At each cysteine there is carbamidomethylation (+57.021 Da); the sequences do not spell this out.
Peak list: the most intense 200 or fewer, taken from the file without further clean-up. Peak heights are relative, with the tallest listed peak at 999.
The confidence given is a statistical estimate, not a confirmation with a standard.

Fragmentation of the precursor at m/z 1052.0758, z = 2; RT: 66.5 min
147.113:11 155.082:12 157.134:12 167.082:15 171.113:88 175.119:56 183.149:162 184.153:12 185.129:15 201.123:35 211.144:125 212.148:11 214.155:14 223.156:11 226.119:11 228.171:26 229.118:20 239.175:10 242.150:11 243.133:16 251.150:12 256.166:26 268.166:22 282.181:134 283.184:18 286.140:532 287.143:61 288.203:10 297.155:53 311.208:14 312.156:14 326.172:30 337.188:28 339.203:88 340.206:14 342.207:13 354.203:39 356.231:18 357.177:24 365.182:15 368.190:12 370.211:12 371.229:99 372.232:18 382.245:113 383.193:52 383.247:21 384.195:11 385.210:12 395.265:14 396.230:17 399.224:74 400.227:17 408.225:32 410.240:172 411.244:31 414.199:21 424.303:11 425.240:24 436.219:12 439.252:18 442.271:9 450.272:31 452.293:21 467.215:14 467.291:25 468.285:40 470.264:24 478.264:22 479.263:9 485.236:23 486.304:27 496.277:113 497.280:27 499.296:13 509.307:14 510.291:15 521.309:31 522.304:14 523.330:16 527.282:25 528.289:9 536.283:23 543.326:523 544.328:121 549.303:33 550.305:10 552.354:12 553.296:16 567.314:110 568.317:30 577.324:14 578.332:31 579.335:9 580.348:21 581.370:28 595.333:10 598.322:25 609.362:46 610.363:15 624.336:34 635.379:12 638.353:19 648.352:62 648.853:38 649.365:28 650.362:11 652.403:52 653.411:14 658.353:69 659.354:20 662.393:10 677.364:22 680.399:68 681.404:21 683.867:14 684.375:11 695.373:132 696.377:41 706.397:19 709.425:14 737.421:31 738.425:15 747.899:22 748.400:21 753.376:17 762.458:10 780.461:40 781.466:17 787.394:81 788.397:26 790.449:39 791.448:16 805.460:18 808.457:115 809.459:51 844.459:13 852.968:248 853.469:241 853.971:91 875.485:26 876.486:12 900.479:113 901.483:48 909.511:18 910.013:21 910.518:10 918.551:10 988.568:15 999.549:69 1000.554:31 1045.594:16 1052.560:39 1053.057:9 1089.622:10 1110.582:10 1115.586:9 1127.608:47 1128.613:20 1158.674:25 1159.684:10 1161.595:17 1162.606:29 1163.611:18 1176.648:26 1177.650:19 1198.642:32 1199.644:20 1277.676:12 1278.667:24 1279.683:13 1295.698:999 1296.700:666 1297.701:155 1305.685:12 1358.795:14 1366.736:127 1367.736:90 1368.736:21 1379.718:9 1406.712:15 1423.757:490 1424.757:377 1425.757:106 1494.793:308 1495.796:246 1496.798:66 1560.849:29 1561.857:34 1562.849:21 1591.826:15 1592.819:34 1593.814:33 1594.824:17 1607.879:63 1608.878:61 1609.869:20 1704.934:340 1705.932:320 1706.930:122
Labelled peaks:
y1 +R: 175.119
y2 +I: 288.203
y4 +PT: 486.304
y5 +G: 543.326
y6 +D: 658.353
y7 +E: 787.394
y8 +I: 900.479
y9 +V: 999.549
y10 +Q: 1127.608
y11 +A: 1198.642
y12 +P: 1295.698
y12^2: 648.352
y13 +A: 1366.736
y13^2: 683.867
y14 +G: 1423.757
y15 +A: 1494.793
y15^2: 747.899
y16 +I: 1607.879
y17 +P: 1704.934
y17^2: 852.968
y18^2 +L: 909.511
b2 +GL: 171.113
b3 +D: 286.140
b4 +L: 399.224
b5 +P: 496.277
b6 +I: 609.362
b7 +A: 680.399
b8 +G: 737.421
b9 +A: 808.457
y10-17: 1110.582
y12-18: 1277.676
y12-17: 1278.667
y17-17^2: 844.459
b5-18: 478.264
b7-18: 662.393
b9-18: 790.449
a4: 371.229
a5: 468.285
a6: 581.370
a7: 652.403
a8: 709.425
a9: 780.461
internal GP: 155.082
internal IA-28: 157.134
internal LP-28: 183.149
internal IA: 185.129
internal LD-28: 201.123
internal LP: 211.144
internal GAP: 226.119
internal LD: 229.118
internal IAG: 242.150
internal IE: 243.133
internal PIA: 282.181
internal PAQ: 297.155
internal DLP: 326.172
internal PIAG: 339.203
internal LDL: 342.207
internal APAQ: 368.190
internal LPIA: 395.265
internal PAQV: 396.230
internal PIAGA: 410.240
internal LDLP: 439.252
internal QVIE: 470.264
internal PAQVI: 509.307
internal PAQVIE: 638.353
internal LP-28 13C: 184.153
internal LP 13C: 212.148
internal PIA 13C: 283.184
b3 13C: 287.143
internal PIAG 13C: 340.206
a4 13C: 372.232
b4 13C: 400.227
internal PIAGA 13C: 411.244
b5-18 13C: 479.263
b5 13C: 497.280
y5 13C: 544.328
b6 13C: 610.363
y12^2 13C: 648.853
y12^2 13C2: 649.365
a7 13C: 653.411
y6 13C: 659.354
b7 13C: 681.404
y13^2 13C: 684.375
b8 13C: 738.425
y15^2 13C: 748.400
a9 13C: 781.466
y7 13C: 788.397
b9-18 13C: 791.448
b9 13C: 809.459
y17^2 13C: 853.469
y17^2 13C2: 853.971
y8 13C: 901.483
y18^2 13C: 910.013
y18^2 13C2: 910.518
y9 13C: 1000.554
y10 13C: 1128.613
y11 13C: 1199.644
y12-17 13C: 1279.683
y12 13C: 1296.700
y12 13C2: 1297.701
y13 13C: 1367.736
y13 13C2: 1368.736
y14 13C: 1424.757
y14 13C2: 1425.757
y15 13C: 1495.796
y15 13C2: 1496.798
y16 13C: 1608.878
y16 13C2: 1609.869
y17 13C: 1705.932
y17 13C2: 1706.930
Plausible peptides:
* GLDLPIAGAPAQVIEDGPTIR, firm, 99%
Modifications: none
Precursor error: -0.1 ppm
Bond coverage: 18 of 20
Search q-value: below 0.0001
Protein's organism: Photorhabdus laumondii

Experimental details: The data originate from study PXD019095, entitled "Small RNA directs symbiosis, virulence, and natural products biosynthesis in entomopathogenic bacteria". The sample was sourced from Photorhabdus laumondii. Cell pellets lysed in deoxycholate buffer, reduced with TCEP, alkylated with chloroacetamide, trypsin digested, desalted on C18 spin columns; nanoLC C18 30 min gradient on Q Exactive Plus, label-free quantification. Protein cleavage by trypsin.